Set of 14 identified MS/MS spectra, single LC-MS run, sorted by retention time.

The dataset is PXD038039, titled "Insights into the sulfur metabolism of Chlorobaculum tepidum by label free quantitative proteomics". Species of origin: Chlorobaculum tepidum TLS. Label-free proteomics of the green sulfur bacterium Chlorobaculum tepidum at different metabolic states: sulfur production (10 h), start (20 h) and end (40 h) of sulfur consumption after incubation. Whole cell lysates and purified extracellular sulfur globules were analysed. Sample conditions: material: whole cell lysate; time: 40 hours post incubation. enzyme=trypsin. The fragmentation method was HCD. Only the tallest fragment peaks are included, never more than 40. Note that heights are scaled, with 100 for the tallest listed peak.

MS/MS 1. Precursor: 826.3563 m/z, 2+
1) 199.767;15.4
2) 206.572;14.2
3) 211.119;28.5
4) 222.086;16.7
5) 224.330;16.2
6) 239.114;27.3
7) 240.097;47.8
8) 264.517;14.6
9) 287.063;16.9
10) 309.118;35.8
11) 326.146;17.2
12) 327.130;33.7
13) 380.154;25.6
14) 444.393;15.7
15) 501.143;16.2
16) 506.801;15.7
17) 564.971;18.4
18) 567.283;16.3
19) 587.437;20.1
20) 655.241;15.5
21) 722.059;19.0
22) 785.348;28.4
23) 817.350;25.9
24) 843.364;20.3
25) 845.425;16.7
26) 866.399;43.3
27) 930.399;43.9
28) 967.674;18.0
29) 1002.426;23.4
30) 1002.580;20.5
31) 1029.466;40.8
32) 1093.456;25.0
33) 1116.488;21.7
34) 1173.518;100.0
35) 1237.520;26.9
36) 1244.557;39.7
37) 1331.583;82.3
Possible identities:
1. QQSAGSYSEM(+15.99)TQYR | 90%
Modified residues: oxidation on M10 | Cleavages seen: 5 of 13 | Taxon: Chlorobaculum tepidum | Measured neutral mass: 1650.698 Da
Peak labels: 1173.518 y10-CH4SO+, 1331.583 y12-CH4SO+, 240.097 b2-NH3+, 930.399 y7+, 866.399 y7-CH4SO+, 1029.466 y8-CH4SO+, 1244.557 y11-CH4SO+, 327.130 b3-NH3+, 239.114 b2-H2O+, 1237.520 y10+, 817.350 p-H2O++, 1093.456 y8+, 1116.488 y9-CH4SO+, 843.364 y6+, 326.146 b3-H2O+, 567.283 y4+

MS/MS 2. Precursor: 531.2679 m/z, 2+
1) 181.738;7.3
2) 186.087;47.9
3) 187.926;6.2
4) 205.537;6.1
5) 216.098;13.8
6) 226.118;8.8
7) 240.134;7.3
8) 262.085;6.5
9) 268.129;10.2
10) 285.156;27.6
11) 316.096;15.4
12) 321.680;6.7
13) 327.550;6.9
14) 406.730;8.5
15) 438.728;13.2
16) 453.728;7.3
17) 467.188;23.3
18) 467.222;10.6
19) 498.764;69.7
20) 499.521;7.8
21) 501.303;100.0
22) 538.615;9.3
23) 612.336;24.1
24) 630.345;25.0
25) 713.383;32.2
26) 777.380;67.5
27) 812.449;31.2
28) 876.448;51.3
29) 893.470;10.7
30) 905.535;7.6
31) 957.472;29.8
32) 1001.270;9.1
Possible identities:
1. NAVM(+15.99)EPGSLK | 90%
Modified residues: oxidation on M4 | Cleavages seen: 4 of 9 | Taxon: Chlorobaculum tepidum | Measured neutral mass: 1060.521 Da
Peak labels: 501.303 y5+, 777.380 y7+, 876.448 y8+, 186.087 b2+, 713.383 y7-CH4SO+, 812.449 y8-CH4SO+, 285.156 b3+, 630.345 y6+, 612.336 y6-H2O+, 438.728 y8++, 268.129 b3-NH3+, 406.730 y8-CH4SO++

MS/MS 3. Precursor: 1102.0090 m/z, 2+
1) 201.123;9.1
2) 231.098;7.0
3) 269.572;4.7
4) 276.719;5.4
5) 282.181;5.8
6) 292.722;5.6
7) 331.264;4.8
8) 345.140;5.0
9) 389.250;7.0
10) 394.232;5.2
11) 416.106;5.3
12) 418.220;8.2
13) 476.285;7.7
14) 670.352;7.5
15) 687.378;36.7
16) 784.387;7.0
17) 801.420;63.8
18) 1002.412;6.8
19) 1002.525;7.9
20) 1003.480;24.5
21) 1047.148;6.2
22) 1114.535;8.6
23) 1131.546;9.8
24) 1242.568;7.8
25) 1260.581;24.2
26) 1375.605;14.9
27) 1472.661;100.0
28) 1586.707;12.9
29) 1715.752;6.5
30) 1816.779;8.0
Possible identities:
1. VSLSTENPDEQSDNPNSTLR | 99%
Modified residues: none | Cleavages seen: 12 of 19 | Taxon: Chlorobaculum tepidum | Measured neutral mass: 2202.003 Da
Peak labels: 1472.661 y13+, 801.420 y7+, 687.378 y6+, 1003.480 y9+, 1260.581 y11+, 1375.605 y12+, 1586.707 y14+, 1131.546 y10+, 201.123 int SL, 1816.779 y16+, 1242.568 y11-H2O+, 476.285 y4+, 670.352 y6-NH3+, 784.387 y7-NH3+, 231.098 int TE, 389.250 y3+, 1715.752 y15+, 282.181 b3-H2O+, 345.140 int TEN

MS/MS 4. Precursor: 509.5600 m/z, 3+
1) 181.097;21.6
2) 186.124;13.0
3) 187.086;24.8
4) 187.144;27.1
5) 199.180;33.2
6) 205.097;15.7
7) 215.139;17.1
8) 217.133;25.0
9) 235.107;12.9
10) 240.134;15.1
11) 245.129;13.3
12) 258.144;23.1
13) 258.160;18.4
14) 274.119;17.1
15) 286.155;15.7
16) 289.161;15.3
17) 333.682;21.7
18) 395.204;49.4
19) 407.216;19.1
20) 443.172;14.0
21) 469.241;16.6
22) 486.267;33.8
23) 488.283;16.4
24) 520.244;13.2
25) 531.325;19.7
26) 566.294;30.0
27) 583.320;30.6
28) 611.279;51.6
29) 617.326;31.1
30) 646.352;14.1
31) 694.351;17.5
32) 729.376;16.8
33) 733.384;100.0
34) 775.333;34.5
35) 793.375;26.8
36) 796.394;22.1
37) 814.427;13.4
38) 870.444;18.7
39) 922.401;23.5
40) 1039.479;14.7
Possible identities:
1. WDWNEGKTDGYR | 90%
Modified residues: none | Cleavages seen: 4 of 11 | Taxon: Chlorobaculum tepidum | Measured neutral mass: 1525.658 Da
Peak labels: 611.279 y5+, 395.204 y3+, 796.394 y7+, 274.119 a2+, 1039.479 y9+, 520.244 y9++

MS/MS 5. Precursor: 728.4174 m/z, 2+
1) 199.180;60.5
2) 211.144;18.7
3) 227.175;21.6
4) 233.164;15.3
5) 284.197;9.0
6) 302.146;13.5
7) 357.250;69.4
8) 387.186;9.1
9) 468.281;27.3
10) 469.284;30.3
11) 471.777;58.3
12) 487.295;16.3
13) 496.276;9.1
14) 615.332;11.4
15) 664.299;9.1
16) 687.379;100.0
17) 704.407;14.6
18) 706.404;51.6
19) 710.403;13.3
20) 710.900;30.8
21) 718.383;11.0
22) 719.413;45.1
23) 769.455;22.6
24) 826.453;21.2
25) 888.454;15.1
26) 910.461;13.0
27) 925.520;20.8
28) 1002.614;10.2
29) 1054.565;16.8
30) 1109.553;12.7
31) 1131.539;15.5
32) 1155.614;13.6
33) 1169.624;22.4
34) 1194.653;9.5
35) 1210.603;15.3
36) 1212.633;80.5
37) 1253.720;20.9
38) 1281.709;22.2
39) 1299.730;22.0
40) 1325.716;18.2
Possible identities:
1. LLGTEVRPVTAGSR | 90%
Modified residues: none | Cleavages seen: 5 of 13 | Taxon: Chlorobaculum tepidum | Measured neutral mass: 1454.820 Da
Peak labels: 687.379 y7+, 1212.633 y12-NH3+, 199.180 a2+, 471.777 y9++, 719.413 p-H2O++, 769.455 b7+, 1281.709 b13+, 227.175 b2+, 826.453 y8-NH3+, 1253.720 a13+, 925.520 y9-NH3+, 1325.716 y13-NH3+, 1054.565 y10-NH3+, 1155.614 y11-NH3+, 302.146 y3-NH3+, 615.332 y12++, 387.186 int GTEV, 496.276 b5-H2O+, 284.197 b3+

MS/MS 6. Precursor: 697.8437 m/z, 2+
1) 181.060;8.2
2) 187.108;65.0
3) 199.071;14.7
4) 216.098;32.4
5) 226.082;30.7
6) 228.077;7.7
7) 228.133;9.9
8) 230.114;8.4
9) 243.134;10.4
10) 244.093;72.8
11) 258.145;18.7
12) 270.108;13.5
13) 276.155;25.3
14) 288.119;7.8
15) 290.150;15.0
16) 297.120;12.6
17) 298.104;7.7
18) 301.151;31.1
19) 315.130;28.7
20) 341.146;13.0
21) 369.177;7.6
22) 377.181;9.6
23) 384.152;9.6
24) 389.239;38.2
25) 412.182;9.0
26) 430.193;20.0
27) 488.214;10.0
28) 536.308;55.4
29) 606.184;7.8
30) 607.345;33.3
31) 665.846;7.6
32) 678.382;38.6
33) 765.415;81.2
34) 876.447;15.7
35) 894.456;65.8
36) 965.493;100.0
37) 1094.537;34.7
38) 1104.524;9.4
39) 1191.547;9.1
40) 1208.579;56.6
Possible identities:
1. SVNEAESAAFLEK | 99%
Modified residues: none | Cleavages seen: 10 of 12 | Taxon: Chlorobaculum tepidum | Measured neutral mass: 1393.673 Da
Peak labels: 965.493 y9+, 765.415 y7+, 244.093 int NE, 894.456 y8+, 187.108 b2+, 1208.579 y11+, 536.308 y4+, 678.382 y6+, 389.239 y3+, 1094.537 y10+, 607.345 y5+, 216.098 int NE-CO, 301.151 b3+, 226.082 int NE-H2O, 315.130 int NEA, 276.155 y2+, 430.193 b4+, 258.145 y2-H2O+, 876.447 y8-H2O+, 290.150 int AAF, 270.108 int AES-H2O, 297.120 int NEA-H2O, 243.134 int LE, 377.181 int SAAF, 1191.547 y11-NH3+, 412.182 b4-H2O+, 230.114 int SAA, 288.119 int AES

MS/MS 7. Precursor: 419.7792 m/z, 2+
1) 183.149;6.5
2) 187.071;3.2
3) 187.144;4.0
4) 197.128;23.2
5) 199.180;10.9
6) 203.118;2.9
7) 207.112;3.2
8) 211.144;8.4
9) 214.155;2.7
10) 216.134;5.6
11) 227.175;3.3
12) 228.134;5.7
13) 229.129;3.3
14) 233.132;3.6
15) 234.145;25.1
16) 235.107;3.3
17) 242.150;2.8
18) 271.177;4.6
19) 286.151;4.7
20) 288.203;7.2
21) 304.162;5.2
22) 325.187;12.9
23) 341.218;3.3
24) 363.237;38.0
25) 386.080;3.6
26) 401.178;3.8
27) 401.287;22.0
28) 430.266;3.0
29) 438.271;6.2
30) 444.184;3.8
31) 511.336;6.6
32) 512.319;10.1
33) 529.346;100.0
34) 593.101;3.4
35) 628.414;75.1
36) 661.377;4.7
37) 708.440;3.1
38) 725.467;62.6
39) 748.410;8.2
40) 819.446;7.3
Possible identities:
1. IPVQLIR | 99%
Modified residues: none | Cleavages seen: 5 of 6 | Taxon: Chlorobaculum tepidum | Measured neutral mass: 837.544 Da
Peak labels: 529.346 y4+, 628.414 y5+, 725.467 y6+, 363.237 y6++, 197.128 int PV, 401.287 y3+, 325.187 int PVQ, 199.180 int LI-CO, 512.319 y4-NH3+, 211.144 b2+, 288.203 y2+, 511.336 y4-H2O+, 183.149 a2+, 438.271 b4+, 228.134 int VQ, 271.177 y2-NH3+, 341.218 int VQL, 227.175 int LI, 708.440 y6-NH3+, 242.150 int QL, 214.155 int QL-CO

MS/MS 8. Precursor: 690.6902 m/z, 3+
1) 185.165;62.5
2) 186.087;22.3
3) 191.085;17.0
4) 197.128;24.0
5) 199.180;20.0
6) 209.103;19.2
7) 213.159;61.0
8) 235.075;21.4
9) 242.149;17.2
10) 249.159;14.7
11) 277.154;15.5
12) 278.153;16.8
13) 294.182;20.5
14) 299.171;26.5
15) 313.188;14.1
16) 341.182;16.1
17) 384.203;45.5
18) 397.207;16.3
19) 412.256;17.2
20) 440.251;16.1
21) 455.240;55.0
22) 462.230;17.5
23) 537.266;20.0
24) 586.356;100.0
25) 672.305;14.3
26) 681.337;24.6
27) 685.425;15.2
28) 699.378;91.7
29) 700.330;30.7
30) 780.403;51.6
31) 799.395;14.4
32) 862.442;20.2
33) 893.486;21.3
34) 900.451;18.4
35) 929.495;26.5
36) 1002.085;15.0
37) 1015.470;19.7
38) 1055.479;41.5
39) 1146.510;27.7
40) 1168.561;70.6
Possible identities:
1. FVHAPEVITM(+15.99)EDVPATAVK | 90%
Modified residues: oxidation on M10 | Cleavages seen: 8 of 18 | Taxon: Chlorobaculum tepidum | Measured neutral mass: 2069.049 Da
Peak labels: 586.356 y6+, 455.240 b4+, 780.403 b7+, 384.203 b3+, 929.495 y9+, 681.337 b6+, 893.486 b8+, 397.207 int APEV, 440.251 int PATAV, 341.182 int PATA, 685.425 y7+

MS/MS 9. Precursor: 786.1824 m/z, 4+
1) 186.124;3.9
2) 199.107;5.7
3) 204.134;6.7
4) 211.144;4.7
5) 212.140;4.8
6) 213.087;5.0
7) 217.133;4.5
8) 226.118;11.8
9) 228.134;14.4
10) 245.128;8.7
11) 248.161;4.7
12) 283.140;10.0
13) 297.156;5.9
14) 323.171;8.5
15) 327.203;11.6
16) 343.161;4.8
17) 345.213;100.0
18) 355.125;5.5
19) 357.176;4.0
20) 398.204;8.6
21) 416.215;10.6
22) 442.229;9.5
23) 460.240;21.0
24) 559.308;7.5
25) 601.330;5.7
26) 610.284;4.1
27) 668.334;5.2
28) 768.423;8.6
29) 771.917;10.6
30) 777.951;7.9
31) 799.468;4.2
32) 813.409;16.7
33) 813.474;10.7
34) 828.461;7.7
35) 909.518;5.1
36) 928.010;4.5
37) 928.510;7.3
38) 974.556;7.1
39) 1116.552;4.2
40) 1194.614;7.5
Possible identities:
1. LEGRPDLKPLPLPQAPPQPQGVPDGKPDGK | 90%
Modified residues: none | Cleavages seen: 9 of 29 | Taxon: Chlorobaculum tepidum | Measured neutral mass: 3140.700 Da
Peak labels: 813.409 y8+, 813.474 b15++, 416.215 y4+, 283.140 int PQG, 398.204 y4-H2O+, 323.171 int PPQ, 777.951 b14++, 1194.614 y12+, 974.556 b18++, 204.134 y2+, 297.156 int PQA, 601.330 y6+, 668.334 b6+, 909.518 b8+, 610.284 int PDGKPD, 186.124 y2-H2O+

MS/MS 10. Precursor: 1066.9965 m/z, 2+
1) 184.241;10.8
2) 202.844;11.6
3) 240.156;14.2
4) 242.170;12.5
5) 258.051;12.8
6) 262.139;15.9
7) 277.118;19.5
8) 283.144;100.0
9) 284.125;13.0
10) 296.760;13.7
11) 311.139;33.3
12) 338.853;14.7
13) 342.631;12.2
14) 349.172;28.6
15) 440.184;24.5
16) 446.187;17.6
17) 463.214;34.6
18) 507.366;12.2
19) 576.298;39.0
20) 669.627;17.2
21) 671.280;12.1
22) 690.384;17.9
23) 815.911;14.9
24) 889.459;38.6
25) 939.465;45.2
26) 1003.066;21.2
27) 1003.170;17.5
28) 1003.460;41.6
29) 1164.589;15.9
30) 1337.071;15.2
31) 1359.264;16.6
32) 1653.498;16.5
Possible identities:
1. YFEATDQNFQAEILNSDK | 90%
Modified residues: none | Cleavages seen: 8 of 17 | Taxon: Chlorobaculum tepidum | Measured neutral mass: 2131.978 Da
Peak labels: 283.144 a2+, 576.298 y5+, 889.459 y8+, 463.214 y4+, 311.139 b2+, 349.172 y3+, 440.184 b3+, 277.118 int FE, 446.187 y4-NH3+, 262.139 y2+, 1164.589 y10+

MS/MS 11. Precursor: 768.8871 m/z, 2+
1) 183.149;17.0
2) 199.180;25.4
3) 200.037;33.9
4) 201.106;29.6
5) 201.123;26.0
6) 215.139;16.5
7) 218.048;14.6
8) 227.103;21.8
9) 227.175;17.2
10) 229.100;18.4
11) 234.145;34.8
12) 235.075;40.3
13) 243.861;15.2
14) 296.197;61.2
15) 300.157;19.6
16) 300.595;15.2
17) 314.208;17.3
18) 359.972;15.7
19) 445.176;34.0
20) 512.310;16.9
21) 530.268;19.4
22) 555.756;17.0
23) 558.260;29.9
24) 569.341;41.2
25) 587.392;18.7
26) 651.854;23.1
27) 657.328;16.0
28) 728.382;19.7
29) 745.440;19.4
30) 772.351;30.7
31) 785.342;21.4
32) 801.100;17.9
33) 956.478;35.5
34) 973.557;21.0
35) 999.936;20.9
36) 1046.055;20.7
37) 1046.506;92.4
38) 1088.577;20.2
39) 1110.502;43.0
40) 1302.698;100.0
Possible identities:
1. SM(+15.99)PMTDIVDLALKS | 90%
Modified residues: oxidation on M2 | Cleavages seen: 4 of 13 | Taxon: Chlorobaculum tepidum | Measured neutral mass: 1535.760 Da
Peak labels: 1302.698 y12+, 235.075 b2+, 234.145 y2+, 445.176 int PMTD, 558.260 int PMTDI, 651.854 y12++, 973.557 y9+, 300.157 int DLA, 745.440 y7+, 657.328 int PMTDIV

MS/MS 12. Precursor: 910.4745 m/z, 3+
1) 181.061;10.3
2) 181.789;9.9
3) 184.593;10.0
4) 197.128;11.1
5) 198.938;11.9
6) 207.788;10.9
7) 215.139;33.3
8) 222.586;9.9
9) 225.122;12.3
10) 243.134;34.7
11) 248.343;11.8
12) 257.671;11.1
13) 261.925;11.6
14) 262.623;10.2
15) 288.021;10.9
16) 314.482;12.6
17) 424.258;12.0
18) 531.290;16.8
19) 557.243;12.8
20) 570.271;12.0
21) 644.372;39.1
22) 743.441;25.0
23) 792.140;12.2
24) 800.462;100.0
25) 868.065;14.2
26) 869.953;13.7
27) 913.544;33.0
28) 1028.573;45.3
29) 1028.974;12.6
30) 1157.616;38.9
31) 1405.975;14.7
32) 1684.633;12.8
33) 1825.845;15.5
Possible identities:
1. ELATSNEIKGDVTTLEDLGVIENLR | 90%
Modified residues: none | Cleavages seen: 8 of 24 | Taxon: Chlorobaculum tepidum | Measured neutral mass: 2728.402 Da
Peak labels: 800.462 y7+, 1028.573 y9+, 644.372 y5+, 1157.616 y10+, 243.134 b2+, 215.139 a2+, 913.544 y8+, 743.441 y6+, 531.290 y4+, 225.122 b2-H2O+

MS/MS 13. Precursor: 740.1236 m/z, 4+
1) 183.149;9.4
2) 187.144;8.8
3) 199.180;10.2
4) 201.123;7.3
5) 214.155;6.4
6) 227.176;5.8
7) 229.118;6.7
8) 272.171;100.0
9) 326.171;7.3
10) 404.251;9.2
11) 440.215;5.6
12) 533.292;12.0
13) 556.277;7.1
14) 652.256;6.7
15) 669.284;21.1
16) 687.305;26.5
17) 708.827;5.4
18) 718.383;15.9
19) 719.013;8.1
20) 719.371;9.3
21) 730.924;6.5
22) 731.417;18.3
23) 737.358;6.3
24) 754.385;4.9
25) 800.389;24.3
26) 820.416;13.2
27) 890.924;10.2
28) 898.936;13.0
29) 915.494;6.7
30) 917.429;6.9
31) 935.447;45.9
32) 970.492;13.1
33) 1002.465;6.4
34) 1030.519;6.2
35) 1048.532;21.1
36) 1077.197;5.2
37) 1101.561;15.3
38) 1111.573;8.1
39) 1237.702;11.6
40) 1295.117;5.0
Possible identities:
1. QFHDILM(+15.99)KVPLDNNDLIDTWEGTVK | 90%
Modified residues: oxidation on M7 | Cleavages seen: 8 of 24 | Taxon: Chlorobaculum tepidum | Measured neutral mass: 2956.465 Da
Peak labels: 935.447 y8+, 669.284 int PLDNND, 1048.532 y9+, 820.416 y7+, 898.936 b15++, 533.292 y5+, 719.371 y6+, 404.251 y4+, 326.171 int PLD, 556.277 b9-NH3++, 917.429 y8-H2O+, 737.358 b6-NH3+, 1030.519 y9-H2O+, 440.215 int PLDN, 754.385 b6+

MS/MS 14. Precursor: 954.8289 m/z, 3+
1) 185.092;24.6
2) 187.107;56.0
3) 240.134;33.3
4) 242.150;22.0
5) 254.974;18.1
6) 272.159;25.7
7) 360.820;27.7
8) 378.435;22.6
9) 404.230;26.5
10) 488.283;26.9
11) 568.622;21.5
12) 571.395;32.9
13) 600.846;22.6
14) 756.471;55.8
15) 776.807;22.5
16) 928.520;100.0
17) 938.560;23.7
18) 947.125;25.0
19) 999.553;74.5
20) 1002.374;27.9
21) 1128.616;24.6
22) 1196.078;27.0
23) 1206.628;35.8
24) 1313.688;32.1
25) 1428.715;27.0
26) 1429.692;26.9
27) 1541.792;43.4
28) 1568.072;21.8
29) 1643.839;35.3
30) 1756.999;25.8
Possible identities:
1. SVVTGIEMFQKTLDEGQAGDNAGLLLR | 90%
Modified residues: none | Cleavages seen: 8 of 26 | Taxon: Chlorobaculum tepidum | Measured neutral mass: 2861.465 Da
Peak labels: 928.520 y9+, 999.553 y10+, 187.107 b2+, 756.471 y7+, 1541.792 y15+, 571.395 y5+, 1313.688 y13+, 1428.715 y14+, 404.230 int FQK, 272.159 int TGI, 242.150 int AGL